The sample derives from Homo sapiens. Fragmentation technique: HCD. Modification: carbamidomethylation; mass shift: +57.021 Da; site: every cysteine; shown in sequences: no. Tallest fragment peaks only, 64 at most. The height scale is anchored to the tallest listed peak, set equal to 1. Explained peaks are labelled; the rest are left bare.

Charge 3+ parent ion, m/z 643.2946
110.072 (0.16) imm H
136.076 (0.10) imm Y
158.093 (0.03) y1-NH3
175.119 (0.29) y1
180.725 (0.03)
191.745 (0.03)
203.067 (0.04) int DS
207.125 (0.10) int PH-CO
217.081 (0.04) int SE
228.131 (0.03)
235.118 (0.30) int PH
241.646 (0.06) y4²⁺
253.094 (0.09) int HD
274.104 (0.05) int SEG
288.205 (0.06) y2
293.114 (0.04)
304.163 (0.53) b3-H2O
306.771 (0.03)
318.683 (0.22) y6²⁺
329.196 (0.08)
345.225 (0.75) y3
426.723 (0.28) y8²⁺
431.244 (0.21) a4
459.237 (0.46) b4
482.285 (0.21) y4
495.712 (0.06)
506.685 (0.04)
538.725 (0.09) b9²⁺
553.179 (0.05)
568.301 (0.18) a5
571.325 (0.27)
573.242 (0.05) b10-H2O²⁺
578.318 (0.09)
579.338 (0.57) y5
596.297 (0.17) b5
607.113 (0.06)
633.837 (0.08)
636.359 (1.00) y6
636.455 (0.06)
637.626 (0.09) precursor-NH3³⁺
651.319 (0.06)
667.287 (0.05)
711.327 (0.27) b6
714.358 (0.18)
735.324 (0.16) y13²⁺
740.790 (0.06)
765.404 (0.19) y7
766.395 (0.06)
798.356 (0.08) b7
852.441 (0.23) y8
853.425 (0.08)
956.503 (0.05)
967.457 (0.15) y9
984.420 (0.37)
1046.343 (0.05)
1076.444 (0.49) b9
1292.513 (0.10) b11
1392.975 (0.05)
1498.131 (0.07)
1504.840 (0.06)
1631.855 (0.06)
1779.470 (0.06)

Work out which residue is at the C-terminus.
Arginine, R.

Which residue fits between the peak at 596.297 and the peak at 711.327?
The spacing of 115.030 matches aspartate (D), whose residue mass is 115.027.

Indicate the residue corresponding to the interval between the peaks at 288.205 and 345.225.
The interval measures 57.020 and matches glycine (G), residue mass 57.021.

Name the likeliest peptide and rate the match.
(pyro)-QLPHHDSYDSEGPHGLR
Certainty: 0.99

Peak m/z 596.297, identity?
m/z 596.297, ion b5, the first 5 residues (QLPHH), charge 1+.

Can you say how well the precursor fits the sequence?
The error is +0.6 ppm relative to the theoretical m/z of 643.2942.

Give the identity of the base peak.
The m/z 636.359 peak is y6, meaning the last 6 residues (GPHGLR), charge 1+.

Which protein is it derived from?
Gamma-glutamylaminecyclotransferase (GGACT, Q9BVM4), residues 130 to 146.